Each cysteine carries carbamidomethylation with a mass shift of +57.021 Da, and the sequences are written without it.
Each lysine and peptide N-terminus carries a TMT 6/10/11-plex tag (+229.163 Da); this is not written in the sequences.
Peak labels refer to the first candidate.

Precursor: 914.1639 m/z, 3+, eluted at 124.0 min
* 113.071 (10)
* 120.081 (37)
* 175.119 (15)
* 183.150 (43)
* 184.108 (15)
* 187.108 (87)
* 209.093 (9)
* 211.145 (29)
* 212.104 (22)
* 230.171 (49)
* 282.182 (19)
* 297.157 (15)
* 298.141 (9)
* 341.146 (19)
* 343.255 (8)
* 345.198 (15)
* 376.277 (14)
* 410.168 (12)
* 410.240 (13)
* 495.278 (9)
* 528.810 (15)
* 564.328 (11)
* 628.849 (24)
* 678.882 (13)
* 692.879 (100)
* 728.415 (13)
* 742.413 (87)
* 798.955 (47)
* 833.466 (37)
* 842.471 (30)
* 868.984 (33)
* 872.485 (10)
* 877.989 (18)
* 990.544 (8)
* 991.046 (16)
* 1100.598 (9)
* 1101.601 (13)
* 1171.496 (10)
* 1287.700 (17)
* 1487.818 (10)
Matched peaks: b9^2 692.879, b10^2 742.413, y2 187.108, intact tag 230.171, b11^2 798.955, internal-PI-28 183.150, F immonium 120.081, b12-18^2 833.466, b13-18^2 868.984, b12^2 842.471, internal-PI 211.145, b8^2 628.849, internal-PIA 282.182, b13^2 877.989, b16-17^2 991.046, b1 345.198, y3-18 297.157, b6^2 528.810, internal-PIAQ 410.240, b7^2 564.328, y3-17 298.141, b16-18^2 990.544
Sequence: DGKAPEAEQVLSAAATFPIAQPA, fairly high, 90%
Molecular formula: C117[13C]8H200N28[15N]2O38 | Monoisotopic mass: 2739.4849 Da | Error: -5.5 ppm | Explained intensity: 77% | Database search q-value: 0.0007 | Organism: Saccharomyces cerevisiae | Termini: one end was not made by the enzyme | Residues the ladder does not order: G2-E6, A14-Q21, P22-A23

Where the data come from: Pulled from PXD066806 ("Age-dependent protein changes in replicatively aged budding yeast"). The sample was obtained from Saccharomyces cerevisiae. Recorded for this sample: strain: BY4743 (diploid); material: isolated nuclei. Enzymatic digestion was performed using trypsin. MS instrument: Q Exactive.